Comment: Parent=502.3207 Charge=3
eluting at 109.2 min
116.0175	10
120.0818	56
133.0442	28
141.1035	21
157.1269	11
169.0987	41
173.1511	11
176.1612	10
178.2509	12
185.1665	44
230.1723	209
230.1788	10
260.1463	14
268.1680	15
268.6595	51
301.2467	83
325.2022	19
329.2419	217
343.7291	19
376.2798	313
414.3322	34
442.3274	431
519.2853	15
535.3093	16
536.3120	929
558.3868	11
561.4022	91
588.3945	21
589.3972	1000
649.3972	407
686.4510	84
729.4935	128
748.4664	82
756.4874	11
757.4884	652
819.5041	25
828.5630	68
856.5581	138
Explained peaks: y1 +K(+229.16) 376.28, y2 +C(+57.02) 536.31, y2^2 268.66, y3 +I 649.40, y3^2 325.20, y4 +V 748.47, y5 +A 819.50, b1 +(+229.16)-V 329.24, b2 +L 442.33, b3 +F 589.40, b4 +P 686.45, b5 +A 757.49, b6 +V 856.56, y2-NH3 519.29, y2-NH3^2 260.15, a1 301.25, a2 414.33, a3 561.40, a5 729.49, a6 828.56, int. PA-CO 141.10, int. PA 169.10, int. PAV 268.17, immonium F 120.08, immonium C(cam) 133.04, tag ion 230.17
Best match: (+229.16)-VLFPAVIC(+57.02)K(+229.16)
Estimated probability: 0.99
Alternatives: none in contention
Precursor error: +9.9 ppm; Matched intensity: 97%; Backbone bonds with an ion: 8 of 8; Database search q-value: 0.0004; Protein: Uncharacterized protein (Dhaf_3280, B8G2E8); Taxon: Desulfitobacterium hafniense; Precursor neutral mass: 1503.940 Da; Order not fixed by the main ion series: none

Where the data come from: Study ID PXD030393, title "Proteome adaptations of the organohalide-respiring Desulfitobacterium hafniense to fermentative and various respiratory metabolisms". The analysed material came from Desulfitobacterium hafniense DCB-2. Recorded for this sample: strain: DCB-2; material: cells; extract: OFF-Gel peptide fraction; fraction: 12. The sample was digested using trypsin. MS instrument: Orbitrap Fusion Lumos | fragmentation: HCD.